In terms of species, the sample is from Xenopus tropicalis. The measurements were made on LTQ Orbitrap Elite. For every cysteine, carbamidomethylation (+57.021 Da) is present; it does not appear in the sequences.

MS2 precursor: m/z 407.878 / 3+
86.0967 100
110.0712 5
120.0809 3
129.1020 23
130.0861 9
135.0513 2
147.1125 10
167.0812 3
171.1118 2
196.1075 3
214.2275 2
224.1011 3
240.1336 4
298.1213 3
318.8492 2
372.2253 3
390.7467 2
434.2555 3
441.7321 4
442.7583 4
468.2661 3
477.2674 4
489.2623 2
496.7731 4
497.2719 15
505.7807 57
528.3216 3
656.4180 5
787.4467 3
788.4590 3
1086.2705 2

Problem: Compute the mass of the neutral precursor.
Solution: Mass (neutral) 1220.612 Da, computed as (m/z − 1.00728) × 3.

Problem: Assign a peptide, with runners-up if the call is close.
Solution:
* LGS(ph)PMKRPQK (confidence 0.99)

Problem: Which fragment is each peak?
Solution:
86.0967,immonium L/I
129.1020,y1-18
130.0861,y1-17
147.1125,y1
171.1118,b2
240.1336,b3-98
372.2253,y3
442.7583,y7^2
477.2674,y8-98^2
489.2623,b9-98^2
505.7807,y9-98^2
528.3216,y4
656.4180,y5
787.4467,y6
788.4590,y6+i

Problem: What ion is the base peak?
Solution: The peak at m/z 86.0967 is immonium L/I: the immonium ion of leucine or isoleucine.

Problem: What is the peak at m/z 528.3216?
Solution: The ion y4 accounts for m/z 528.3216: the last 4 residues (RPQK), charge 1+.